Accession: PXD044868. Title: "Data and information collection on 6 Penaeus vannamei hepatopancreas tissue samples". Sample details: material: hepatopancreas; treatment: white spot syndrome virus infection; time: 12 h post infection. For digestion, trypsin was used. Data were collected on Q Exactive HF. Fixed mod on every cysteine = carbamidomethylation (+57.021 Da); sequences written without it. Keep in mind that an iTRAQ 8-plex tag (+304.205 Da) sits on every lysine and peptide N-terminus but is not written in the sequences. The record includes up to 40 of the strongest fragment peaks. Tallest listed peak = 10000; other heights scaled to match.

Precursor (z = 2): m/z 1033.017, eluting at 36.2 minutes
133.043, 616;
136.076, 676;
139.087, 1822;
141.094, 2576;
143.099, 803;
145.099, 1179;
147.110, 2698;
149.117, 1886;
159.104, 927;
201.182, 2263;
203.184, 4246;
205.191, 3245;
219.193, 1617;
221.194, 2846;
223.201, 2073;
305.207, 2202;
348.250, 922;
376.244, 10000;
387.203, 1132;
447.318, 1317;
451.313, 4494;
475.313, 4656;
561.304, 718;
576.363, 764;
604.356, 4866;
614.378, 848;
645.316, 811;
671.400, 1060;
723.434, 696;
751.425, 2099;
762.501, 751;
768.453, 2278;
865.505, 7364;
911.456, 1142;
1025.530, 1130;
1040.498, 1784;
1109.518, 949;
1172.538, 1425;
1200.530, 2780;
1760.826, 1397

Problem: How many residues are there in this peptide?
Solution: 12 residues long.

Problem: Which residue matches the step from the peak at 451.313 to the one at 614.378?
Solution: Gap of 163.065 observed, consistent with residue mass 163.063 for tyrosine (Y).

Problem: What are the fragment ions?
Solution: 133.043: Imm-C(cam), 136.076: Imm-Y, 348.250: a1, 376.244: b1, 447.318: a2, 451.313: y1, 475.313: b2, 576.363: a3, 604.356: b3, 614.378: y2, 671.400: y3, 723.434: a4, 751.425: b4, 768.453: y4, 865.505: y5, 911.456: b5, 1025.530: y6, 1040.498: b6, 1172.538: a7, 1200.530: b7

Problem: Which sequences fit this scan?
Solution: AVEFCECPPGYK
Certainty: confident, 99%

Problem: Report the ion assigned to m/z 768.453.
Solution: The signal at m/z 768.453 is annotated y4: the last 4 residues (PGYK), charge 1+.